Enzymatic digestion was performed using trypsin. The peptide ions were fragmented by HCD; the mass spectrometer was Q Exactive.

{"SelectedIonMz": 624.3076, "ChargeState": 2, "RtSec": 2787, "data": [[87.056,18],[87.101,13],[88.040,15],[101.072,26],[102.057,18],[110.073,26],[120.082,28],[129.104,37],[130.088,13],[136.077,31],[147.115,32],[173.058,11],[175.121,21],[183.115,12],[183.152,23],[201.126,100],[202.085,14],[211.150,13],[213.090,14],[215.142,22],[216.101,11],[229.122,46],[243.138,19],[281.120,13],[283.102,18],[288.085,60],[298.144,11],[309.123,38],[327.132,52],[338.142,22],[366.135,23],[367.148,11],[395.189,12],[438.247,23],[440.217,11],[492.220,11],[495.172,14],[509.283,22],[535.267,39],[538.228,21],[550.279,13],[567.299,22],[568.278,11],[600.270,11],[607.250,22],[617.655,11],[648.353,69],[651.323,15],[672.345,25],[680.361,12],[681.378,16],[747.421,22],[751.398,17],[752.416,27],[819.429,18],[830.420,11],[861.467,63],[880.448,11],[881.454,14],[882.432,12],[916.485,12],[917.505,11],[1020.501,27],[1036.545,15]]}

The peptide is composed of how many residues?
The peptide is 11 residues long.

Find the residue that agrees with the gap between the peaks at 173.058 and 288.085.
The spacing of 115.027 matches aspartate (D), whose residue mass is 115.027.

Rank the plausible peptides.
DGDVNVISWSR 0.90

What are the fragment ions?
87.06 -> Imm-N, 88.04 -> a1, 173.06 -> b2, 175.12 -> y1, 288.09 -> b3, 535.27 -> y4, 600.27 -> b6, 648.35 -> y5, 747.42 -> y6, 861.47 -> y7

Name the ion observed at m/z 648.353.
Identity of m/z 648.353: y5 - the last 5 residues (ISWSR), charge 1+.

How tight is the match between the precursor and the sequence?
Calc. m/z 624.3044, error +5.2 ppm.

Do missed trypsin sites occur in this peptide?
No missed sites.

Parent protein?
Glutamate-rich WD repeat-containing protein 1 (GRWD1, Q9BQ67), residues 308 to 318.